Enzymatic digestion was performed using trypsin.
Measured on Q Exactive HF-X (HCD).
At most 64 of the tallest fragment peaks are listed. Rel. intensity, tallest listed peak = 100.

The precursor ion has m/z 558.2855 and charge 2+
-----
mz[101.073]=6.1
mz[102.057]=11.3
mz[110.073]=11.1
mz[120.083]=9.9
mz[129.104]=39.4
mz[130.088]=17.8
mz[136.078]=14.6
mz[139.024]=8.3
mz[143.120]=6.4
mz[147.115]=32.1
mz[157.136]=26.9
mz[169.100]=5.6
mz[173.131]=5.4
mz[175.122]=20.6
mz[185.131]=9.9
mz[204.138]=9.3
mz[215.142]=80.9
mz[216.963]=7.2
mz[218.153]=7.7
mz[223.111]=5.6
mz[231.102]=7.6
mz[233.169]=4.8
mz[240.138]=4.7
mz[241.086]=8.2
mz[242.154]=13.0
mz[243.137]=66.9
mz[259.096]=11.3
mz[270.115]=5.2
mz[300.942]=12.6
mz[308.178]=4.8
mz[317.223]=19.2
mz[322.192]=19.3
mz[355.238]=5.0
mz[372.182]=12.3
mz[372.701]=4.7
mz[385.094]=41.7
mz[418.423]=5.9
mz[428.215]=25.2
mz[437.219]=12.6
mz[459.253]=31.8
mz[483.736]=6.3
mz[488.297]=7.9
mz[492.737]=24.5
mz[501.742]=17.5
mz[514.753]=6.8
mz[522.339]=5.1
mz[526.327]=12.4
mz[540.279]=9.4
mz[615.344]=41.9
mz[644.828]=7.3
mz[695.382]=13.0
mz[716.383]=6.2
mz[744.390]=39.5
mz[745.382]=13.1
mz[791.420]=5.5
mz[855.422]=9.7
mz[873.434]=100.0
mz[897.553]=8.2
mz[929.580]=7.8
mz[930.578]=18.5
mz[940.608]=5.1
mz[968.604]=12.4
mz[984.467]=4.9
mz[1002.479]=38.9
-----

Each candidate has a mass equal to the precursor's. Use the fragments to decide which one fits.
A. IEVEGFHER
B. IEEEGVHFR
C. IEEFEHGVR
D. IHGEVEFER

Which one? B, IEEEGVHFR.

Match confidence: confident, 99%
Fragment ions:
175.122: y_1+ +R
322.192: y_2+ +F
459.253: y_3+ +H
615.344: y_5+ +GV
308.178: y_5++
744.390: y_6+ +E
372.701: y_6++
873.434: y_7+ +E
437.219: y_7++
1002.479: y_8+ +E
501.742: y_8++
243.137: b_2+ +IE
372.182: b_3+ +E
855.422: y_7-H2O+
428.215: y_7-H2O++
984.467: y_8-H2O+
492.737: y_8-H2O++
215.142: a_2+
231.102: int(EE-CO)
241.086: int(EE-H2O)
259.096: int(EE)
102.057: immonium E
110.073: immonium H
120.083: immonium F